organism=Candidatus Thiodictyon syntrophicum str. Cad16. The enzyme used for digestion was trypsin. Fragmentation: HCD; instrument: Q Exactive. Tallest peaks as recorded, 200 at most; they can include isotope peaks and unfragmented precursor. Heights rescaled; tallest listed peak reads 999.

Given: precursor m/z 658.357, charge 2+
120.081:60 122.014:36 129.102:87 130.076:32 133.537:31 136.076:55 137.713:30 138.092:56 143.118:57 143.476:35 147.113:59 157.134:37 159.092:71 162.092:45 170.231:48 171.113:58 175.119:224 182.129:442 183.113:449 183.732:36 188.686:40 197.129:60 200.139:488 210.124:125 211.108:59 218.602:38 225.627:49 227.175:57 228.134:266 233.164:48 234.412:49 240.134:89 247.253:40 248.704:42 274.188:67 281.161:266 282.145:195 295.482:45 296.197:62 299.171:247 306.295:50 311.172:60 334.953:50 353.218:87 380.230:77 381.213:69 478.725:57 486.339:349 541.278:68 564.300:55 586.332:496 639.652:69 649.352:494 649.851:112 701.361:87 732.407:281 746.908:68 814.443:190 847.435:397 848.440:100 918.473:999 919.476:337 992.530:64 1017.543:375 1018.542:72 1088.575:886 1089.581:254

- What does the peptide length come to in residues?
  Length: 12 residues.

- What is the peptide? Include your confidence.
  QVAVADMDVLVR
Reliability: very high, 99%

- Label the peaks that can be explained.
  y8 (918.473), y10 (1088.575), prec-H2O 2+ (649.352), a2 (200.139), y7 (847.435), y9 (1017.543), y4 (486.339), y8 13C (919.476), y6 (732.407), b3-H2O (281.161), b2 (228.134), y10 13C (1089.581), b3 (299.171), y1 (175.119), b3-NH3 (282.145), b2-H2O (210.124), prec-H2O 2+ 13C (649.851), y7 13C (848.440), b4-H2O (380.230), y9 13C (1018.542), b4-NH3 (381.213), y2 (274.188), b2-NH3 (211.108), int VA (171.113), int VA-CO (143.118)

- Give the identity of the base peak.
  What appears at m/z 918.473 is y8, namely the last 8 residues (ADMDVLVR), charge 1+.

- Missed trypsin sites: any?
  No, none.